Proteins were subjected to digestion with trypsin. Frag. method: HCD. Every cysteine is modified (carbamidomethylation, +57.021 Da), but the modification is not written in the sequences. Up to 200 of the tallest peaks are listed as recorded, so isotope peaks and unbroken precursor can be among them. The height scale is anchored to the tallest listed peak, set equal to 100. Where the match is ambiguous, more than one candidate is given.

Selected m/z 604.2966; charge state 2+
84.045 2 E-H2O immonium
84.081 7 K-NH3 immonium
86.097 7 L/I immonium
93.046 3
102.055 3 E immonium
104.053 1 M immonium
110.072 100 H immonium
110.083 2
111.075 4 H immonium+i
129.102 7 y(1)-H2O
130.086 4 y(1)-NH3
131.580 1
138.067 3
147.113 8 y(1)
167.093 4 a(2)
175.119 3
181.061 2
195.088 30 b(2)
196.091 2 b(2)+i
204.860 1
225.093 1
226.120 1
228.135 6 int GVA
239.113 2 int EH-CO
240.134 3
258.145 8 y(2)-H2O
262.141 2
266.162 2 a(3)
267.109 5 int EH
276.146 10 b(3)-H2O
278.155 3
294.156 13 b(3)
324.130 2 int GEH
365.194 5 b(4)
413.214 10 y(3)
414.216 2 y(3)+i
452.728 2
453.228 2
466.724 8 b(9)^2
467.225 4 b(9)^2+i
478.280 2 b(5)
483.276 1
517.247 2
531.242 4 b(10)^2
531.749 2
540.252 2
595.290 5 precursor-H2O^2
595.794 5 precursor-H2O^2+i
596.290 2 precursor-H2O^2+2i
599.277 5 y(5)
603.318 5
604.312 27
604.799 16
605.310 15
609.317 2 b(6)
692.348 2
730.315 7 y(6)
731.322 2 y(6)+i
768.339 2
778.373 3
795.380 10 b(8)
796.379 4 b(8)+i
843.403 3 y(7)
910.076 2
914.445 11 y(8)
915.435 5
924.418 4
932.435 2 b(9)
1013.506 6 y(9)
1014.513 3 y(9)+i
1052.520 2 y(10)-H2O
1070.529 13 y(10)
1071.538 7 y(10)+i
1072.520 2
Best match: HGVALMGEHEK, 90%
Chemical formula: C51H82N16O16S; Calculated monoisotopic mass: 1206.5815 Da; Neutral mass: 1206.579 Da; Order not fixed by the main ion series: G7-E8